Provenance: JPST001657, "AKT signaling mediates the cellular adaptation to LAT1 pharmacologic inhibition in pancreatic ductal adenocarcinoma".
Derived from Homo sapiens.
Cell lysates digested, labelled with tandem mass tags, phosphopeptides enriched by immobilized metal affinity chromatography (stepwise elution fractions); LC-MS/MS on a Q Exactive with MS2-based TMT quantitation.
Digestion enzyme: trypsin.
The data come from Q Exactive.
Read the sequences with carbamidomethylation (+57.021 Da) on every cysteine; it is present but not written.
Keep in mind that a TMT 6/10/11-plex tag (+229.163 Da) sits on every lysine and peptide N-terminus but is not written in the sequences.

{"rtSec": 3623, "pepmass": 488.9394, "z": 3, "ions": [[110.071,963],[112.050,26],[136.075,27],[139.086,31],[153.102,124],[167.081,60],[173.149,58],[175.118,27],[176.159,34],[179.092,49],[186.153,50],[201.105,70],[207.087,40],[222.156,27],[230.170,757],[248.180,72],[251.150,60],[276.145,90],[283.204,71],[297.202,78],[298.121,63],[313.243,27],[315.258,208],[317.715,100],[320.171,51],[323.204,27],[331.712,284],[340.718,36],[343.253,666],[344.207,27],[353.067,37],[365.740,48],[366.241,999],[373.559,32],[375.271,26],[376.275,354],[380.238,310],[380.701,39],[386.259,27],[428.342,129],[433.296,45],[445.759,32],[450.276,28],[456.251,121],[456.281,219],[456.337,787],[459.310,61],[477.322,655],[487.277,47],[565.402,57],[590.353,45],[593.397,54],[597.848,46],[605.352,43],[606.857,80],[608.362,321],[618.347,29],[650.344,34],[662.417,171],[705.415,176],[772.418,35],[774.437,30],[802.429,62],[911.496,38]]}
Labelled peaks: imm H = 110.071 | cleaved tag = 230.170 | internal LH = 251.150 | b3^2+ = 297.202 | a1 = 315.258 | b4-98^2+ = 331.712 | b1 = 343.253 | y4-18^2+ = 344.207 | y1 = 376.275 | b5-98^2+ = 380.238 | b4^2+ = 380.701 | a2 = 428.342 | b6-98^2+ = 445.759 | y6-98^2+ = 456.251 | parent-98^3+ = 456.281 | b2 = 456.337 | y2-18 = 459.310 | y2 = 477.322 | a3 = 565.402 | y3-18 = 590.353 | b3 = 593.397 | y3 = 608.362 | b4-98 = 662.417 | y4 = 705.415 | y5-98 = 774.437 | y6-98 = 911.496
First choice: LLHS(+79.97)PMTK (confidence 0.99)
Modifications: phosphorylation on S4; Theoretical neutral mass: 1463.7977 Da; Share of listed intensity explained: 71%; Bonds covered: 7 of 7; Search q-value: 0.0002; Species: Homo sapiens